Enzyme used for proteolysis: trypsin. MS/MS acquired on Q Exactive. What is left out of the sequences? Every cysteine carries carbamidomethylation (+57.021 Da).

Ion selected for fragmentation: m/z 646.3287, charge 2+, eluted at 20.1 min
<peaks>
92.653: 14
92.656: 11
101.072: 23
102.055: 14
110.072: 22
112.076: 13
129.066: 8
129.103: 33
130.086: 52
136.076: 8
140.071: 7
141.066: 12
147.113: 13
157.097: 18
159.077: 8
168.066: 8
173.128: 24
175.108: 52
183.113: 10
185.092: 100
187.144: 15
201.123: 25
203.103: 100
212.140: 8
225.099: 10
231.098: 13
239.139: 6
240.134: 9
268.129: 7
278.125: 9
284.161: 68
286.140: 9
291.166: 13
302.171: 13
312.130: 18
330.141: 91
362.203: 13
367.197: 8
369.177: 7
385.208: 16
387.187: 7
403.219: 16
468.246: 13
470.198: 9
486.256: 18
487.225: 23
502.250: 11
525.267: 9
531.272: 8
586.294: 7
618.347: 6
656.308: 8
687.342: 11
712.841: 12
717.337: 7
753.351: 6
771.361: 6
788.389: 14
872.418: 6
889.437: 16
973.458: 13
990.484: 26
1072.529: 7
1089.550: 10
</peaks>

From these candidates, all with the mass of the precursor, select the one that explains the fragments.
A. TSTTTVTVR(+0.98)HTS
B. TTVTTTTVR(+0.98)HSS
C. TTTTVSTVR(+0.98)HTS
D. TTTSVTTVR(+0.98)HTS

B, TTVTTTTVR(+0.98)HSS. b and y ion matches: 0 for A, 11 for B, 3 for C and 2 for D.

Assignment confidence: 0.90
Fragment matches:
- b2-H2O, 185.092
- b2, 203.103
- y3, 330.141
- b3-H2O, 284.161
- a2, 175.108
- y9, 990.484
- TV internal, 201.123
- TV-CO internal, 173.128
- y4, 487.225
- H immonium, 110.072
- y3-H2O, 312.130
- b5-H2O, 486.256
- y8, 889.437
- b4-H2O, 385.208
- b4, 403.219
- y7, 788.389
- b3, 302.171
- y9-NH3, 973.458
- y6, 687.342
- TV-H2O internal, 183.113
- y10, 1089.550
- HS internal, 225.099
- y4-NH3, 470.198
- y5, 586.294
- y10-NH3, 1072.529
- y7-NH3, 771.361
- y8-NH3, 872.418